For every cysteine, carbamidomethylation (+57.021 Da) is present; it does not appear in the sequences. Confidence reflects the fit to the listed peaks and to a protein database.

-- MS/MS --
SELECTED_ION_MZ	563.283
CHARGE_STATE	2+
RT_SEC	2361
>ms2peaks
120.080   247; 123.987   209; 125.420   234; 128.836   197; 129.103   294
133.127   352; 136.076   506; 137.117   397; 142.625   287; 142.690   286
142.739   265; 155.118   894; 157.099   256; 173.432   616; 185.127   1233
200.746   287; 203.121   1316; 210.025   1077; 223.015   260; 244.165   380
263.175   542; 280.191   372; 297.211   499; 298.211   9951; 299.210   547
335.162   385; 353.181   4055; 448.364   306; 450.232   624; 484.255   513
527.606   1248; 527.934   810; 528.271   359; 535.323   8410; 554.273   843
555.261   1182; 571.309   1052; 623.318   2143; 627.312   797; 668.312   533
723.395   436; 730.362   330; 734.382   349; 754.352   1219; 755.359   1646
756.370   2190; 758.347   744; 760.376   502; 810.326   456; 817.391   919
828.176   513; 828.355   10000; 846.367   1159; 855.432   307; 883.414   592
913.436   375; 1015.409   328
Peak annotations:
b7	828.355
y2	298.211
y1	185.127
b4	555.261
y7	846.367
y5	571.309
prec-H2O++	554.273
b2-NH3	263.175
y6-NH3++	335.162
Match: LR(+10)CDSADLR(+10) [95%]
Bond coverage: 4 of 8
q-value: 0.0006
Taxon: Homo sapiens
Observed mass: 1124.551 Da

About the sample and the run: Sample species: Homo sapiens. The sample: strain: HEK293T; material: cells; extract: FLAG pull-down of PP7-tagged RNA. The proteins were cleaved with trypsin. Instrument: Orbitrap Fusion (fragmentation by HCD).